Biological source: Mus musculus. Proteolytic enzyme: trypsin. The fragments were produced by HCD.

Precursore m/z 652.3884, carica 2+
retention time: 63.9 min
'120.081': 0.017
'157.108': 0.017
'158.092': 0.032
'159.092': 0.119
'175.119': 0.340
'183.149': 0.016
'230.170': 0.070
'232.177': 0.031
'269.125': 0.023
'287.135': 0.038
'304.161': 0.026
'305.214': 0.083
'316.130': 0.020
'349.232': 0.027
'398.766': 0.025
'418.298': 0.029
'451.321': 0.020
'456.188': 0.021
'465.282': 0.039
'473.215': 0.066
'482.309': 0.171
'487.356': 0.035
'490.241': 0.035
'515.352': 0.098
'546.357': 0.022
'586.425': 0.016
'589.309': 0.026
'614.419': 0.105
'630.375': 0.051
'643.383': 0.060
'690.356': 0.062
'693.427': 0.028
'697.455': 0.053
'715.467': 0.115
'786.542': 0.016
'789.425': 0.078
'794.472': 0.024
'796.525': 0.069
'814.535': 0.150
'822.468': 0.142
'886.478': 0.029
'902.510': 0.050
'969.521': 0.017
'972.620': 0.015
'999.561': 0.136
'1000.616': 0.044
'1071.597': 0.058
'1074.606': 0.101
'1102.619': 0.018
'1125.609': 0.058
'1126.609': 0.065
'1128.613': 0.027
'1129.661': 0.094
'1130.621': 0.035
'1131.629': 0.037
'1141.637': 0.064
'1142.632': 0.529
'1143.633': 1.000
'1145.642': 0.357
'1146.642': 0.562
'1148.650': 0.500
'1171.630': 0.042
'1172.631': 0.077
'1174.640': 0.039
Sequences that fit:
1. (tmtpro)-PIVTVWER (good)
PTMs: a TMTpro tag on the N-terminus; Error: +0.1 ppm; Matched intensity: 29%; Measured neutral mass: 1302.762 Da
Peaks accounted for:
mz,ion
157.11,y1-H2O+
158.09,y1-NH3+
159.09,immonium W
175.12,y1+
287.14,y2-NH3+
304.16,y2+
305.21,intact tag
473.22,y3-NH3+
487.36,a2+
490.24,y3+
515.35,b2+
586.43,a3+
589.31,y4+
614.42,b3+
643.38,precursor-H2O++
690.36,y5+
697.46,b4-H2O+
715.47,b4+
786.54,a5+
789.43,y6+
796.53,b5-H2O+
814.54,b5+
902.51,y7+
972.62,a6+
1000.62,b6+
1129.66,b7+
Looks chimeric with: (tmtpro)-LQFEPPLR (2+, m/z 652.39): y4+ 482.31, b2+ 546.36, b3+ 693.43, b4+ 822.47, y7+ 886.48